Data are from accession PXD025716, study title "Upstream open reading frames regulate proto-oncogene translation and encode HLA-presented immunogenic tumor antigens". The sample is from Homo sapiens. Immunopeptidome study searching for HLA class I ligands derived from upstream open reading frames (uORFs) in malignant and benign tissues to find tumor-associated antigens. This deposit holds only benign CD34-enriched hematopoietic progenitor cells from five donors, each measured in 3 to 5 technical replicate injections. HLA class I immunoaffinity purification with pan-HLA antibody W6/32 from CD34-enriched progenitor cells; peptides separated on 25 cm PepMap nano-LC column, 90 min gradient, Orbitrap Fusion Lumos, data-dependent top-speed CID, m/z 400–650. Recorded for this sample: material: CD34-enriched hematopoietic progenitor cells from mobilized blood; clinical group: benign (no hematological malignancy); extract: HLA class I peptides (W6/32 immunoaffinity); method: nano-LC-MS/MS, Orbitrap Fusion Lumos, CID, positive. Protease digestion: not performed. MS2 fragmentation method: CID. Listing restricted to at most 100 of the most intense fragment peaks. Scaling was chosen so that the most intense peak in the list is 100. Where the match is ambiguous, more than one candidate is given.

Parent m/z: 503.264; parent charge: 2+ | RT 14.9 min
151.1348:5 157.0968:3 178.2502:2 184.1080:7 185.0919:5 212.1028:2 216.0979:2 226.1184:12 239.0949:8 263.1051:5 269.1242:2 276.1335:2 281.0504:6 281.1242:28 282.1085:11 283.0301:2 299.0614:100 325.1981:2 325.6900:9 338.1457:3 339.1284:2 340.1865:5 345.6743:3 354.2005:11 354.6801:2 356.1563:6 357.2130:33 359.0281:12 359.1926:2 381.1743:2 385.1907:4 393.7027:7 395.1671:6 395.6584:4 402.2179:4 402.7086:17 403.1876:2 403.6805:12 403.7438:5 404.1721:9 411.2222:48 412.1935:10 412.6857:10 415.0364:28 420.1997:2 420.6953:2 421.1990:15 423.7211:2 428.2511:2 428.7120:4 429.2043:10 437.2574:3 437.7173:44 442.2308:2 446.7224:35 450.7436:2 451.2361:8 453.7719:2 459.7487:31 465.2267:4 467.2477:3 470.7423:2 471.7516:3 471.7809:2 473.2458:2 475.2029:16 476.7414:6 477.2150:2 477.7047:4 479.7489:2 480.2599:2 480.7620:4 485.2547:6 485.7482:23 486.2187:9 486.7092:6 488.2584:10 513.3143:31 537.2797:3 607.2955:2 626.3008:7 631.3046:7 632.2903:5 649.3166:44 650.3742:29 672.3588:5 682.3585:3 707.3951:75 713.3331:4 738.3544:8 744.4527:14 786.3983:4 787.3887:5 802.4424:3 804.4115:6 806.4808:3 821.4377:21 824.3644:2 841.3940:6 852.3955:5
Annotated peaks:
- 357.2130: y3 +PQL
- 513.3143: y4 +R
- 650.3742: y5 +H
- 325.6900: y5++
- 707.3951: y6 +G
- 354.2005: y6++
- 821.4377: y7 +N
- 411.2222: y7++
- 459.7487: y8++ +P
- 185.0919: b2 +SP
- 356.1563: b4 +NG
- 649.3166: b6 +HR
- 437.7173: b8++ +PQ
- 340.1865: y3-NH3
- 804.4115: y7-NH3
- 402.7086: y7-NH3++
- 451.2361: y8-NH3++
- 281.1242: b3-H2O
- 282.1085: b3-NH3
- 338.1457: b4-H2O
- 339.1284: b4-NH3
- 475.2029: b5-H2O
- 631.3046: b6-H2O
- 632.2903: b6-NH3
- 428.7120: b8-H2O++
- 429.2043: b8-NH3++
- 157.0968: a2
- 184.1080: internal PN-CO
- 212.1028: internal PN
- 226.1184: internal PQ
- 269.1242: internal PNG
Candidate: SPNGHRPQL
ID confidence: 0.99
Also possible: -
Chemical formula: C42H68N16O13; Theoretical neutral mass: 1004.5152 Da; Backbone bonds with an ion: 7 of 8; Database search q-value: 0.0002; Residues the ladder does not order: P7-Q8